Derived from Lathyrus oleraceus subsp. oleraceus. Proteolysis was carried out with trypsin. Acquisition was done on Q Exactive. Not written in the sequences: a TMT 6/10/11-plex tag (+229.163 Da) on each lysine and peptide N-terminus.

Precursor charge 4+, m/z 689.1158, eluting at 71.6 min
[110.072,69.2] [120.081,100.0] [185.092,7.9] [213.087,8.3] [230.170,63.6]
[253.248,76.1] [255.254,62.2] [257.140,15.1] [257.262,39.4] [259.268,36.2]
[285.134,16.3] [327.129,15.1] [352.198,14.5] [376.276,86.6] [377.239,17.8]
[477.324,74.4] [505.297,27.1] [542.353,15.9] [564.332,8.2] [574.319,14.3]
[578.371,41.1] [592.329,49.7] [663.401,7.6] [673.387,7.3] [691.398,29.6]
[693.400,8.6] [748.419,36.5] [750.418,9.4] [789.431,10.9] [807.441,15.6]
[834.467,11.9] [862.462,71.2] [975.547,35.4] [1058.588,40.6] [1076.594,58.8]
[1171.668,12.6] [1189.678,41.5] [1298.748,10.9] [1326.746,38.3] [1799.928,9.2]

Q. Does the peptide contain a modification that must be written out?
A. No modifications to list.

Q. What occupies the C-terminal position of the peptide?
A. K, that is, lysine.

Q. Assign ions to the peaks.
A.
376.276,y1 +K
477.324,y2 +T
578.371,y3 +T
693.400,y4 +D
750.418,y5 +G
807.441,y6 +G
377.239,b1 +F
505.297,b2 +Q
592.329,b3 +S
691.398,b4 +V
748.419,b5 +G
862.462,b6 +N
975.547,b7 +I
1076.594,b8 +T
1189.678,b9 +L
1326.746,b10 +H
1799.928,b14
789.431,y6-18
574.319,b3-18
673.387,b4-18
1058.588,b8-18
1171.668,b9-18
564.332,a3
663.401,a4
834.467,a6
1298.748,a10
185.092,int(PD-28)
213.087,int(PD)
257.140,int(HF-28)
285.134,int(HF)
327.129,int(PDN)
352.198,int(TLH)
110.072,immonium H
120.081,immonium F
230.170,intact tag

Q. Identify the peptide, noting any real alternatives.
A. FQSVGNITLHFPDNFGGDTTK (99%)

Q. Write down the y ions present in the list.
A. y1, y2, y3, y4, y5 and y6.

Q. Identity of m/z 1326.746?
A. You are looking at b10 at m/z 1326.746, which corresponds to the first 10 residues (FQSVGNITLH), charge 1+.